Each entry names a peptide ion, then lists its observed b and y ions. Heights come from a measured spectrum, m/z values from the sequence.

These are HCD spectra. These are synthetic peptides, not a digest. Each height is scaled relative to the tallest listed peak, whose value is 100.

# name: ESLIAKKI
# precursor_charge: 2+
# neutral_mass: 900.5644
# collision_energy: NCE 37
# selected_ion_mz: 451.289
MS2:
132.10	13 <y_1>
217.08	25 <b_2>
260.20	100 <y_2>
286.71	8 <y_5 2+>
330.17	10 <b_3>
343.25	5 <y_6 2+>
385.74	5 <b_7 2+>
386.77	4 <y_7 2+>
388.29	37 <y_3>
443.25	2 <b_4>
459.33	66 <y_4>
572.41	35 <y_5>
642.38	1 <b_6>
685.50	6 <y_6>
770.48	8 <b_7>
772.53	3 <y_7>

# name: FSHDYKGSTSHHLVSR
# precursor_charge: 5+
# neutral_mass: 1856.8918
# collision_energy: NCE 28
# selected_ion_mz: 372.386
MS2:
175.12	47 <y_1>
181.11	3 <y_3 2+>
235.11	5 <b_2>
237.66	5 <y_4 2+>
244.10	3 <b_4 2+>
250.15	3 <y_6 3+>
262.15	79 <y_2>
279.16	4 <y_7 3+>
306.18	76 <y_5 2+>
308.14	3 <b_8 3+>
312.84	3 <y_8 3+>
341.85	4 <y_9 3+>
360.86	8 <y_10 3+>
361.22	100 <y_3>
374.71	43 <y_6 2+>
389.68	3 <b_6 2+>
403.55	21 <y_11 3+>
418.23	38 <y_7 2+>
457.91	24 <y_12 3+>
462.21	7 <b_12 3+>
468.75	23 <y_8 2+>
474.30	96 <y_4>
487.19	37 <b_4>
496.25	27 <y_13 3+>
512.27	14 <y_9 2+>
540.78	87 <y_10 2+>
541.94	5 <y_14 3+>
604.83	9 <y_11 2+>
611.36	43 <y_5>
624.28	21 <b_11 2+>
650.26	4 <b_5>
748.42	4 <y_6>
835.45	3 <y_7>

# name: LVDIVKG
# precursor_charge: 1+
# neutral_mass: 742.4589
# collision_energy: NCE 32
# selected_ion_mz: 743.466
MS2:
204.13	22 <y_2>
213.16	14 <b_2>
303.20	16 <y_3>
328.19	100 <b_3>
416.29	5 <y_4>
441.27	47 <b_4>
531.31	8 <y_5>
540.34	8 <b_5>

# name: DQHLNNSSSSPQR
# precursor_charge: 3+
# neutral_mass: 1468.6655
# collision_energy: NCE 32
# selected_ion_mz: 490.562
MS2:
175.12	14 <y_1>
200.62	24 <y_3 2+>
244.09	6 <b_2>
244.13	6 <y_4 2+>
303.18	6 <y_2>
304.64	2 <b_5 2+>
361.66	7 <b_6 2+>
381.15	22 <b_3>
400.23	85 <y_3>
405.18	8 <b_7 2+>
487.26	52 <y_4>
494.24	16 <b_4>
574.29	100 <y_5>
608.28	21 <b_5>
613.80	1 <y_11 2+>
661.33	59 <y_6>
722.32	20 <b_6>
748.36	11 <y_7>
809.35	7 <b_7>

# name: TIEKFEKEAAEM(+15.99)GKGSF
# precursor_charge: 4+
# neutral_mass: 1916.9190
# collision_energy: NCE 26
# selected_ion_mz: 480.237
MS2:
166.09	100 <y_1>
215.14	40 <b_2>
253.12	3 <y_2>
310.14	1 <y_3>
321.65	19 <y_6 2+>
344.18	5 <b_3>
383.20	4 <b_10 3+>
386.17	4 <y_7 2+>
421.69	1 <y_8 2+>
426.22	9 <b_11 3+>
438.23	4 <y_4>
438.74	2 <b_7 2+>
475.23	10 <b_12 3+>
495.26	67 <y_5>
503.27	4 <b_8 2+>
525.59	9 <y_14 3+>
538.78	6 <b_9 2+>
555.94	3 <b_15 3+>
568.60	56 <y_15 3+>
574.30	17 <b_10 2+>
584.95	41 <b_16 3+>
606.30	24 <y_16 3+>
619.34	3 <b_5>
638.82	20 <b_11 2+>
642.29	23 <y_6>
650.30	4 <y_12 2+>
723.83	13 <y_13 2+>
748.39	45 <b_6>
771.33	3 <y_7>
787.88	3 <y_14 2+>

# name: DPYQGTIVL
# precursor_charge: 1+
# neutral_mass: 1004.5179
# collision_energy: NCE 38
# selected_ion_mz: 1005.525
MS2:
213.09	100 <b_2>
231.17	7 <y_2>
376.15	77 <b_3>
504.21	41 <b_4>
561.23	22 <b_5>
662.28	18 <b_6>
775.36	4 <b_7>